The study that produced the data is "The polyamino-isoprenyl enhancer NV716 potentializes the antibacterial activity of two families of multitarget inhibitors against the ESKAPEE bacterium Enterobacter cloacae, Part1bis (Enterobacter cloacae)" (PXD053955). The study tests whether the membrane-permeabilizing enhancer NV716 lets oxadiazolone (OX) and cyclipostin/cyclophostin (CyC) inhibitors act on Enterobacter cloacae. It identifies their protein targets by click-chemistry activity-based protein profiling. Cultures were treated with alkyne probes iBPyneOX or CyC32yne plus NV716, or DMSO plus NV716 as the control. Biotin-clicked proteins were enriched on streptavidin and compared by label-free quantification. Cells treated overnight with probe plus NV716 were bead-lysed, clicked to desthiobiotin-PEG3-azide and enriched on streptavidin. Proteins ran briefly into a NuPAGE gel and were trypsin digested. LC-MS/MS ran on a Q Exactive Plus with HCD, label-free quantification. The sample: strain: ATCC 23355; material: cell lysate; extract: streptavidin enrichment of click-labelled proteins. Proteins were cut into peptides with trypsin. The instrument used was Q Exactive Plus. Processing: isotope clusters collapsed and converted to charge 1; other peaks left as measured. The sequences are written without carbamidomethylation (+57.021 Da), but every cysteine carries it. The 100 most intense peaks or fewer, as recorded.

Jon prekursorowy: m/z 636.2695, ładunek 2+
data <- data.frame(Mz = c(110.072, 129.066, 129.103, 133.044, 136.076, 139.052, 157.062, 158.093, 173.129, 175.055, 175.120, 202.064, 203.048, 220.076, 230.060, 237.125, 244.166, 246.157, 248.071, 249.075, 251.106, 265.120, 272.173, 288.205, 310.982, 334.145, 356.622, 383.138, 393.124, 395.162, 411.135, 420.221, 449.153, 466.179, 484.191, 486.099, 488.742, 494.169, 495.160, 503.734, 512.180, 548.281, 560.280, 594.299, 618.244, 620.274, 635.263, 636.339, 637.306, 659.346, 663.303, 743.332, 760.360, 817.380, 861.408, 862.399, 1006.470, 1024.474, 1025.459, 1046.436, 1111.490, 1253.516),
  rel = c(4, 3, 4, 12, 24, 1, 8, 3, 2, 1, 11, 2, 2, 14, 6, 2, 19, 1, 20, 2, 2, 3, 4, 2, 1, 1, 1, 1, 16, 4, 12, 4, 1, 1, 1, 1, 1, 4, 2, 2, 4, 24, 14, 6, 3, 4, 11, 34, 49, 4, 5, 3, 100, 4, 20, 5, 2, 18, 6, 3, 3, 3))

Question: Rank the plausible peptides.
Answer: {"CSYTPDQGSTR": "almost certain"}

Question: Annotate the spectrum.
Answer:
* 133.044 = a1
* 136.076 = Imm-Y
* 158.093 = y1-NH3
* 175.120 = y1
* 220.076 = a2
* 230.060 = b2-H2O
* 237.125 = int. YT-CO
* 248.071 = b2
* 249.075 = b2 isotope
* 265.120 = int. YT
* 383.138 = a3
* 393.124 = b3-H2O
* 411.135 = b3
* 420.221 = y4
* 494.169 = b4-H2O
* 503.734 = y9-H2O²⁺
* 512.180 = b4
* 548.281 = y5
* 663.303 = y6
* 743.332 = y7-NH3
* 760.360 = y7
* 861.408 = y8
* 1006.470 = y9-H2O
* 1024.474 = y9
* 1111.490 = y10

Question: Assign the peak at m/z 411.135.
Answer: m/z 411.135 is labelled b3, which refers to the first 3 residues (CSY), charge 1+.